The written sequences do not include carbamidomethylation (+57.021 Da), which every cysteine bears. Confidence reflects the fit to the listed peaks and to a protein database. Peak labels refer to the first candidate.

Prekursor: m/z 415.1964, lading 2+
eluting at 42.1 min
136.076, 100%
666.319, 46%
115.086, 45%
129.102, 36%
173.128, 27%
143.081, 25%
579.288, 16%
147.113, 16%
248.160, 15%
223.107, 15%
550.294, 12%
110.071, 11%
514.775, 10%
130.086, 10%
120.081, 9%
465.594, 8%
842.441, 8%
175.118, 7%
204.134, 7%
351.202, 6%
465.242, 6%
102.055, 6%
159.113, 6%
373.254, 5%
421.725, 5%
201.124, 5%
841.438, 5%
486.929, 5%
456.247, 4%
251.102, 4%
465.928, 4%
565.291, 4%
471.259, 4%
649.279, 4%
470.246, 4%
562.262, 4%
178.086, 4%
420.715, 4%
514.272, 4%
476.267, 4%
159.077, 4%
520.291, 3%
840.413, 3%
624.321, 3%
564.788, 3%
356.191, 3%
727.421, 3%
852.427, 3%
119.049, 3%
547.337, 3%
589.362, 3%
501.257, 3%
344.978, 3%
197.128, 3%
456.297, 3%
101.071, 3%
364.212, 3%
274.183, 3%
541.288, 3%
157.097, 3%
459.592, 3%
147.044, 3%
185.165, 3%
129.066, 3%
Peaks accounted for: y1 (147.113); y2 (204.134); y3 (351.202); y4 (465.242); y5 (579.288); y6 (666.319); b2 (251.102); y1-H2O (129.102); y1-NH3 (130.086); y5-NH3 (562.262); a2 (223.107); imm. F (120.081); imm. Y (136.076)
Best candidate: YSNNFGK - confident, 99%
Monoisotopic mass: 828.3766 Da; Precursor mass error: +2.0 ppm; Cleavages seen: 6 of 6; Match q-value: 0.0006; Precursor neutral mass: 828.378 Da; Cleavage: one end was not made by the enzyme; Order taken from the database: none

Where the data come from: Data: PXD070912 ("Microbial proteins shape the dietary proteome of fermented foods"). Recorded for this sample: material: tempeh; extract: SDS lysate, S-Trap tryptic peptides. Proteins were proteolysed with trypsin. Precursors were fragmented using HCD; instrument: Orbitrap Exploris 480.